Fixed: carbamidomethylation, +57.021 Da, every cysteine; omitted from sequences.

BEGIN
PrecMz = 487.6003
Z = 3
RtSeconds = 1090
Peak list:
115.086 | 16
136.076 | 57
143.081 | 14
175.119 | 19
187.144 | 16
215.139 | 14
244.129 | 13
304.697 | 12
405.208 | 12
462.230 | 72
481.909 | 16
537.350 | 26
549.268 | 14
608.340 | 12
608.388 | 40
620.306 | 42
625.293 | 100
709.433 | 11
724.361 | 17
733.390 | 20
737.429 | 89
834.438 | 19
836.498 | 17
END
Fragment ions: 175.119 y1 +R | 405.208 y3 +TE | 462.230 y4 +G | 625.293 y5 +Y | 724.361 y6 +V | 537.350 b5 | 608.388 b6 +A | 304.697 b6++ | 737.429 b7 +E | 836.498 b8 +V | 709.433 a7 | 115.086 int(AA-CO) | 143.081 int(AA) | 136.076 imm(Y)
Candidates, best first: {"LRPVAAEVYGTER": "secure"}
Mods: none
Mass error: +0.5 ppm
Matched intensity: 75%
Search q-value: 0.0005
Precursor neutral mass: 1459.779 Da

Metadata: Protease for the digest: trypsin. Source instrument: Orbitrap Astral.